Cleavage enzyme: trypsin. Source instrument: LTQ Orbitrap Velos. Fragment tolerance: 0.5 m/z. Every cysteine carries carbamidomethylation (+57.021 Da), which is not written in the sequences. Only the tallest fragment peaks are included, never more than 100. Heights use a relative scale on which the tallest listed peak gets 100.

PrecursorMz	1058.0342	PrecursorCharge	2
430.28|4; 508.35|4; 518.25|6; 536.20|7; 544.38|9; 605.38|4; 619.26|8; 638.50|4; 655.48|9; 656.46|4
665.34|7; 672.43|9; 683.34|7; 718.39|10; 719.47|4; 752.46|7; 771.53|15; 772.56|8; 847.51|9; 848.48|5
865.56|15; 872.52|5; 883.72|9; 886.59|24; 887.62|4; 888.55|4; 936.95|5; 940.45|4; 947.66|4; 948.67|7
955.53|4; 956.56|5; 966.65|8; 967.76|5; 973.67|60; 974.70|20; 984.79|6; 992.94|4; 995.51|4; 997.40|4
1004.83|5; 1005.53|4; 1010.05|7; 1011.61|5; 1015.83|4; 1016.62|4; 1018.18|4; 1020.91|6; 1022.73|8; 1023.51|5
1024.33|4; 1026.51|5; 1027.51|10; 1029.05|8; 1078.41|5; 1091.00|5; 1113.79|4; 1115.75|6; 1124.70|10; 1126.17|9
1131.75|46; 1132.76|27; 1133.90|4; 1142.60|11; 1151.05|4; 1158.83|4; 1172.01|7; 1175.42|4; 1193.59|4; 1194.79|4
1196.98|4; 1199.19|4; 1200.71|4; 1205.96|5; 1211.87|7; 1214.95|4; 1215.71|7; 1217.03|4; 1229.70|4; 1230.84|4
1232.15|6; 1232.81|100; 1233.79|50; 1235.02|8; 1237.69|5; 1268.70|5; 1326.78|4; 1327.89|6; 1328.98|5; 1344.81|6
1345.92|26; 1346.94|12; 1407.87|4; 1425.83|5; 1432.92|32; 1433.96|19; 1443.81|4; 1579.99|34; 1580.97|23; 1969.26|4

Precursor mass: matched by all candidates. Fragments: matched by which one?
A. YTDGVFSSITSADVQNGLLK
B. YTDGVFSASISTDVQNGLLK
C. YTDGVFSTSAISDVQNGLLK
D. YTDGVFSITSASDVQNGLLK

Option D, YTDGVFSITSASDVQNGLLK. b and y ions matched in the spectrum: 15 for A, 14 for B, 17 for C and 20 for D.

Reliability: 99%
Fragment matches:
| m/z | ion |
|---|---|
| 508.35 | a_5 |
| 544.38 | y_5 |
| 655.48 | a_6 or y_6-NH3 |
| 665.34 | b_6-H2O |
| 672.43 | y_6 |
| 683.34 | b_6 |
| 752.46 | b_7-H2O |
| 771.53 | y_7 |
| 772.56 | y_7 13C |
| 865.56 | b_8-H2O |
| 883.72 | b_8 |
| 886.59 | y_8 |
| 887.62 | y_8 13C |
| 966.65 | b_9-H2O |
| 967.76 | b_9-H2O 13C |
| 973.67 | y_9 |
| 974.70 | y_9 13C |
| 1113.79 | y_11-H2O |
| 1124.70 | b_11-H2O |
| 1131.75 | y_11 |
| 1132.76 | y_11 13C |
| 1142.60 | b_11 |
| 1215.71 | y_12-NH3 |
| 1229.70 | b_12 |
| 1232.81 | y_12 |
| 1233.79 | y_12 13C |
| 1326.78 | b_13-H2O |
| 1327.89 | y_13-H2O |
| 1328.98 | y_13-H2O 13C |
| 1344.81 | b_13 |
| 1345.92 | y_13 |
| 1346.94 | y_13 13C |
| 1425.83 | b_14-H2O |
| 1432.92 | y_14 |
| 1433.96 | y_14 13C |
| 1443.81 | b_14 |
| 1579.99 | y_15 |
| 1580.97 | y_15 13C |